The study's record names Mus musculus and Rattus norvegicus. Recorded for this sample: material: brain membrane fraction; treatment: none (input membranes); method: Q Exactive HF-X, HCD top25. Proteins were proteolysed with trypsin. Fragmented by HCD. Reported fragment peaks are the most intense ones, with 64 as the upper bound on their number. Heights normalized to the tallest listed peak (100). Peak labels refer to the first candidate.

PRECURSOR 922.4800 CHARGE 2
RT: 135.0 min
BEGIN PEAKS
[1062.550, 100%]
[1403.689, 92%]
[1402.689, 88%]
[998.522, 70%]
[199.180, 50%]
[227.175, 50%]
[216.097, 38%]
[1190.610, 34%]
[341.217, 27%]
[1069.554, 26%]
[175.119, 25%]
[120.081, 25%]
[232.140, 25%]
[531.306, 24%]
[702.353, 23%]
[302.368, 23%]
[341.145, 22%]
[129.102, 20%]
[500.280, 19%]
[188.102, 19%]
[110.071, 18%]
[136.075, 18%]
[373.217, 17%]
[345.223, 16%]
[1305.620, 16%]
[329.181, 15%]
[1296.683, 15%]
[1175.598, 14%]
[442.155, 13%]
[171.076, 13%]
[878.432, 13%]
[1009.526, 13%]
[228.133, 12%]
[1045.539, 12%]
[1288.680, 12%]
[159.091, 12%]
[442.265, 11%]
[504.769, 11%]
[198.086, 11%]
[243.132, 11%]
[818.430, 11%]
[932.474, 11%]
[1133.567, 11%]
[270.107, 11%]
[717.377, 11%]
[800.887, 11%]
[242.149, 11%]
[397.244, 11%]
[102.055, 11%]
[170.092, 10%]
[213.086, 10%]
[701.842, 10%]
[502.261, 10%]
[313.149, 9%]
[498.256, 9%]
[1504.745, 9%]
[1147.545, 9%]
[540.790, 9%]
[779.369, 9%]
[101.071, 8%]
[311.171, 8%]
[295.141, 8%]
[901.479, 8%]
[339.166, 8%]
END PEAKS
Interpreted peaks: 175.119 y1, 232.140 y2, 345.223 y3, 531.306 y4, 717.377 y5, 818.430 y6, 1062.550 y8, 1190.610 y10, 1305.620 y11, 1402.689 y12, 701.842 y12²⁺, 227.175 b2, 341.217 b3, 442.265 b4, 800.887 y14-NH3²⁺, 199.180 a2, 188.102 internal NT-CO, 198.086 internal NT-H2O, 213.086 internal PD, 216.097 internal NT, 228.133 internal LN, 270.107 internal PDG, 295.141 internal NTP-H2O, 311.171 internal LNT-H2O, 313.149 internal NTP, 329.181 internal LNT, 341.145 internal PDGA, 120.081 immonium F, 159.091 immonium W, 1403.689 y12 M+1
Leading candidate: LLNTPDGAPFTWWIGR, high
Mods: none | Precursor mass error: +2.0 ppm | Share of listed intensity explained: 61% | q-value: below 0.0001 | Precursor neutral mass: 1842.945 Da | Order not shown by the fragments: G7-A8, P9-F10